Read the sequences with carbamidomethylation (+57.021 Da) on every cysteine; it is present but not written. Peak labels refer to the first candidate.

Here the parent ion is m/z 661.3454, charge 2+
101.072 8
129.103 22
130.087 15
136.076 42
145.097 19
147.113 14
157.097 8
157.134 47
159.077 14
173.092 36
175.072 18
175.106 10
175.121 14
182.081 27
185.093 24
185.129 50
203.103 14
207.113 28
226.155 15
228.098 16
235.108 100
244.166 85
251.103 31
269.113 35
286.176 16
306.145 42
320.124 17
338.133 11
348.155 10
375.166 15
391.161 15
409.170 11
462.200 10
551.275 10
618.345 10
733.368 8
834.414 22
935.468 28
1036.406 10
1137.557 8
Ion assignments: {"147.113": "y1", "244.166": "y2", "618.345": "y6", "733.368": "y7", "834.414": "y8", "935.468": "y9", "1137.557": "y11", "185.129": "b2", "286.176": "b3", "129.103": "y1-18", "130.087": "y1-17", "226.155": "y2-18", "157.134": "a2"}
Interpretation: LATTTTDTSSVPK 99%
Mods: none
Formula: C55H96N14O23
Mass error: -0.8 ppm
Source protein: PR domain zinc finger protein 15 (PRDM15, P57071)
Species: Homo sapiens
Precursor neutral mass: 1320.676 Da
Order not shown by the fragments: L1-A2, T8-V11

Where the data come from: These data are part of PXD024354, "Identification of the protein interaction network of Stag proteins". Organism(s): Homo sapiens. The sample: strain: HCT116 RAD21-mAID-mClover OsTIR1; material: chromatin-bound protein immunoprecipitate. Proteolysis: trypsin. Instrument = Q Exactive. Charge deconvolution was applied to those fragments whose charge was readable.